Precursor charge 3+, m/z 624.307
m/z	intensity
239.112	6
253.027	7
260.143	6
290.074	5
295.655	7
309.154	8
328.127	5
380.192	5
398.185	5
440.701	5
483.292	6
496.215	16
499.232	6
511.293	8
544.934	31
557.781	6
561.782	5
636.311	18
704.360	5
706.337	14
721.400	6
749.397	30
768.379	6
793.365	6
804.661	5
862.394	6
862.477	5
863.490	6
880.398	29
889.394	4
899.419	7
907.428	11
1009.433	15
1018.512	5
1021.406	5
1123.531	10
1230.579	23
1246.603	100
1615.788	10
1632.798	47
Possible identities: {"THPQTALLESSC[Carbamidomethyl]ENKR": "99%"}
PTMs: carbamidomethylation on C12; Share of listed intensity explained: 44%; Bond coverage: 9 of 15; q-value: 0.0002; Protein: Matrilin-2 (MATN2, O00339); Protein positions: 40-55; Precursor neutral mass: 1869.899 Da; Order not fixed by the main ion series: T1-H2, T5-A6, C12-R16
Assignments:
239.112	6	b2
253.027	7	none
260.143	6	none
290.074	5	none
295.655	7	none
309.154	8	none
328.127	5	none
380.192	5	none
398.185	5	none
440.701	5	y7^2+
483.292	6	none
496.215	16	y8-H2O^2+
499.232	6	none
511.293	8	none
544.934	31	none
557.781	6	none
561.782	5	none
636.311	18	b6
704.360	5	y12^2+
706.337	14	y5
721.400	6	a7
749.397	30	b7
768.379	6	y13^2+
793.365	6	y6
804.661	5	none
862.394	6	y7-H2O
862.477	5	b8
863.490	6	none
880.398	29	y7
889.394	4	none
899.419	7	none
907.428	11	none
1009.433	15	y8
1018.512	5	none
1021.406	5	none
1123.531	10	none
1230.579	23	none
1246.603	100	none
1615.788	10	y14-NH3
1632.798	47	y14

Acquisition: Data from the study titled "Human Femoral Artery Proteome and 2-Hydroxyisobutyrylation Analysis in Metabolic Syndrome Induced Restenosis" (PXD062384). The sample analysed here came from Homo sapiens. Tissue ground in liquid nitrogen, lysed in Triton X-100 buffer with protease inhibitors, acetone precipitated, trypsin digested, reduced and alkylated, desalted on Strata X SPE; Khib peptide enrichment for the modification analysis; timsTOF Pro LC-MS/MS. Protease for the digest: trypsin. Spectrometer: timsTOF Pro. Where isotope peaks gave a fragment's charge, it was converted to its singly charged m/z.